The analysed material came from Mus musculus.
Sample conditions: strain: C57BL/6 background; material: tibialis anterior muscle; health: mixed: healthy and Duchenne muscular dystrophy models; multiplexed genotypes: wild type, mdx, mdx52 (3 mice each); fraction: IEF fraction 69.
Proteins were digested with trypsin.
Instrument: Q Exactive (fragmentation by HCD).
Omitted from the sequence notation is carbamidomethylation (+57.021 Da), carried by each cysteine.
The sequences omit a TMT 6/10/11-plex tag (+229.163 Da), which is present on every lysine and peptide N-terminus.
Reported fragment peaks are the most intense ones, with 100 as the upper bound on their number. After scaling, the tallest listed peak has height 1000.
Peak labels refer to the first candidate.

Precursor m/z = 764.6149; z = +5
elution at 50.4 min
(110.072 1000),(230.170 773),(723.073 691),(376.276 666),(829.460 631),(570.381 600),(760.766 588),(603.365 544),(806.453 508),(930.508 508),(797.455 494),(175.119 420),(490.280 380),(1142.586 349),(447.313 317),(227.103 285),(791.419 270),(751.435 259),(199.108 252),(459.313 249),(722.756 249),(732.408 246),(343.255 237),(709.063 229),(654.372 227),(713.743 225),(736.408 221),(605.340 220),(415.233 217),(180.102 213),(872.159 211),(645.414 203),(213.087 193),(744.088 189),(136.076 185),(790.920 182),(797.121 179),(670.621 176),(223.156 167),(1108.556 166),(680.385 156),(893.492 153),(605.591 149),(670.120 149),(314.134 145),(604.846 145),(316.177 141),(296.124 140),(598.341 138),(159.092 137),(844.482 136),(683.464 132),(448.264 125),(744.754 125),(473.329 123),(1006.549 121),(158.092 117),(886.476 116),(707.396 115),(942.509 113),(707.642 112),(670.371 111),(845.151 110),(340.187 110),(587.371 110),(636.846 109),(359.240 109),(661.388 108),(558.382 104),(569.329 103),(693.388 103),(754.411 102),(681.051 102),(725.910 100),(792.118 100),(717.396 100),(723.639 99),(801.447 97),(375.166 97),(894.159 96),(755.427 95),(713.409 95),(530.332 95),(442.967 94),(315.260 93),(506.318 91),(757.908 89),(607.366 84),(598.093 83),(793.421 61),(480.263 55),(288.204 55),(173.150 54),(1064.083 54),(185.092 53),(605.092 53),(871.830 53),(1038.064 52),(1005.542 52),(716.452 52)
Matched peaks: H immonium (110.072), Y immonium (136.076), y1-NH3 (158.092), W immonium (159.092), y1 (175.119), tag ion (230.170), int. PDT-H2O (296.124), int. PDT (314.134), a1 (315.260), int. PEI (340.187), b1 (343.255), y3 (359.240), y7++ (415.233), y4 (490.280), b2 (506.318), int. KTQ (587.371), y5 (603.365), b3 (607.366), b11+++ (680.385), b12+++ (723.073), y6 (732.408), b4 (736.408), b13+++ (760.766), b9++ (790.920), b9++ iso1 (791.419), b14+++ (806.453), y7 (829.460), y8 (930.508), b7 (1108.556), y10 (1142.586)
Shortlist: {"LYTEAWDKDKTQIHIM[Oxidation]PDTPEIMLAR": 0.99}
Mods: oxidation on M16; Calculated monoisotopic mass: 3818.0355 Da; Matched intensity: 47%; Cleavages seen: 18 of 25; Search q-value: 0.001; Protein match: Nebulin (Neb, A0A571BF58); Organism: Mus musculus; Order not fixed by the main ion series: A5-D7, K8-D9, K10-T11, I15-M16, P17-D18, L24-A25